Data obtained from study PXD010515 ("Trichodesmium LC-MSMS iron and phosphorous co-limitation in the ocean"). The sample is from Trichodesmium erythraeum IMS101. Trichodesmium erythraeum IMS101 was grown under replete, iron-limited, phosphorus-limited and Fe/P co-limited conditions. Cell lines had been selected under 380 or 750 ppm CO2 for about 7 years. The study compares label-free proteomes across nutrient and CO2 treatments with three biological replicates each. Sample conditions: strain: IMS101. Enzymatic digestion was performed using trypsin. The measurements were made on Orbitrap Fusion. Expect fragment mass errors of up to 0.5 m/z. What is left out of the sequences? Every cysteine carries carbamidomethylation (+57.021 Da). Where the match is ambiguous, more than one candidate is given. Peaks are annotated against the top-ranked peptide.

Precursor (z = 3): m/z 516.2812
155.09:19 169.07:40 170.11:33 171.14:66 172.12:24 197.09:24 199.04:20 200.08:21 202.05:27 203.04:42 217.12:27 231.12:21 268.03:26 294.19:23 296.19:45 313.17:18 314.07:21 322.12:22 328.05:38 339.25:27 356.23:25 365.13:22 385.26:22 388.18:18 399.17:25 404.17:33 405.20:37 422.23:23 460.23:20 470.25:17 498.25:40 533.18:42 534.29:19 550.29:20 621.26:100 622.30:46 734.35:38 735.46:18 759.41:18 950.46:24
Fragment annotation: 294.19 = y2; 422.23 = y3; 550.29 = y4; 621.26 = y5; 734.35 = y6; 950.46 = y8; 231.12 = b2; 399.17 = b4; 498.25 = b5; 404.17 = y3-H2O; 405.20 = y3-NH3; 203.04 = a2; 470.25 = a5; 622.30 = y5 isotope; 735.46 = y6 isotope
ID: MVAPVVSEIAQQFK
Posterior probability: 0.99
Also possible: none found
Molecular formula: C70H115N17O20S
Theoretical neutral mass: 1545.8225 Da
Precursor error: -0.5 ppm
Bond coverage: 9 of 13
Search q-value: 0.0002
Protein: Thioredoxin (Tery_3311, Q10ZA9)
Residues: 46-59
Precursor neutral mass: 1545.822 Da